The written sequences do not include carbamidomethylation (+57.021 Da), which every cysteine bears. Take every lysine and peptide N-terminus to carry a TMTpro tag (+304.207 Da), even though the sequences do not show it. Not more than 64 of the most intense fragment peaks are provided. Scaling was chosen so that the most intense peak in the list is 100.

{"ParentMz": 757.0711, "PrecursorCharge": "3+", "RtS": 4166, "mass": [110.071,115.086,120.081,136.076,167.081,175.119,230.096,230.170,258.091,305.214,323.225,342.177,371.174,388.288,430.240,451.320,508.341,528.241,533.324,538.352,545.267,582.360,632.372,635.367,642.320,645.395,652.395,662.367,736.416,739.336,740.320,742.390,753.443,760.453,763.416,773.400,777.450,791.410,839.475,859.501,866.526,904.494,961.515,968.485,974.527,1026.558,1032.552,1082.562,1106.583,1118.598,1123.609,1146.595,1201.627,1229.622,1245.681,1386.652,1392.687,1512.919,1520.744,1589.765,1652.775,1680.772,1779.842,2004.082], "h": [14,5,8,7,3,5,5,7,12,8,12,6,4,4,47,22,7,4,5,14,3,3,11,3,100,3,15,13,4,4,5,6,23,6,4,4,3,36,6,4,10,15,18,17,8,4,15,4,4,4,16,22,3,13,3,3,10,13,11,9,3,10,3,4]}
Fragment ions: 305.214 = cleaved tag | 371.174 = int. PCL | 451.320 = y1 | 533.324 = b2 | 538.352 = y2 | 635.367 = y3-NH3 | 652.395 = y3 | 662.367 = b3 | 736.416 = y4-NH3 | 753.443 = y4 | 763.416 = a4 | 773.400 = b4-H2O | 791.410 = b4 | 866.526 = y5 | 904.494 = b5 | 961.515 = b6 | 1026.558 = y6 | 1032.552 = b7 | 1106.583 = y7-NH3 | 1118.598 = a8 | 1123.609 = y7 | 1146.595 = b8 | 1386.652 = b10-NH3
Candidate: DLEELGANPCLTNSK, 99%
Molecular formula: C84[13C]14H163N21[15N]4O33S
Precursor error: -0.1 ppm
Organism: Rattus norvegicus
Stretches of unproven order: D1-L2

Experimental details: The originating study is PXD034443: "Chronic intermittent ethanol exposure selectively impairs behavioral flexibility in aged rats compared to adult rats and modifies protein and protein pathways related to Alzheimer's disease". Taxonomy: Rattus norvegicus. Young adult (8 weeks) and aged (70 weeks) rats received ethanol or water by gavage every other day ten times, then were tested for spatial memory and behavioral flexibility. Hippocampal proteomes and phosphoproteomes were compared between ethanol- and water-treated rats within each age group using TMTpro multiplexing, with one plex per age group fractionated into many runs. The sample: material: hippocampus; time: young adult (8 weeks old at start); tmt mix: ethanol gavage and water gavage rats; fraction: 20. Enzyme used for proteolysis: trypsin. Acquisition instrument: Q Exactive HF.